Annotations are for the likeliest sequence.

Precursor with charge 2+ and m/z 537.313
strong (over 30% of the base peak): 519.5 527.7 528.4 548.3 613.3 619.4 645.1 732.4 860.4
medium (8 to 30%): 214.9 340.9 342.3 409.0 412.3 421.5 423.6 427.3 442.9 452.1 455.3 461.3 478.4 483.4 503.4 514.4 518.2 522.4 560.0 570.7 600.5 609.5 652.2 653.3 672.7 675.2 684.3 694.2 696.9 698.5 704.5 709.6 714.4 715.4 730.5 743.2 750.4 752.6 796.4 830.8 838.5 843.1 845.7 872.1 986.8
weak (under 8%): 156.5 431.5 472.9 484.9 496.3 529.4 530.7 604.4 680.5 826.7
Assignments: {"461.3": "y5", "548.3": "y6", "619.4": "y7", "732.4": "y8", "845.7": "y9", "342.3": "b3", "455.3": "b4", "613.3": "b6", "714.4": "y8-H2O", "715.4": "y8-NH3", "427.3": "a4", "528.4": "p-H2O 2+"}
Peptide: IDIIASGGISK (high)
Modifications: none
Share of listed intensity explained: 31%
Backbone bonds with an ion: 5 of 10
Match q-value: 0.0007
From protein: 1-(5-phosphoribosyl)-5-[(5-phosphoribosylamino)methylideneamino] imidazole-4-carboxamide isomerase (hisA, A0A1F2PH45)
Position in protein: 191-201
Neutral mass: 1072.611 Da
Stretches of unproven order: I1-D2, G7-K11

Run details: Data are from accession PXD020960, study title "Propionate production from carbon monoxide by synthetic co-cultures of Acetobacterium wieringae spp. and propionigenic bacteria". Species listed for the study: Acetobacterium wieringae and Anaerotignum neopropionicum DSM 3847. Recorded for this sample: strain: Acetobacterium wieringae strain JM + Anaerotignum neopropionicum DSM 3847; material: cell pellet; treatment: carbon monoxide with 20 mM acetate; medium: basal medium with 1 mM formate, 0.1 g/L yeast extract, 20 mM acetate, CO/N2/CO2 (50:30:20) headspace; time: day 15; extract: SDS lysate, in-gel trypsin digest; fraction: gel slice 2. Enzyme: trypsin. Run on LTQ Orbitrap, fragmented with CID. MS2 resolution: low (0.5 m/z tolerance).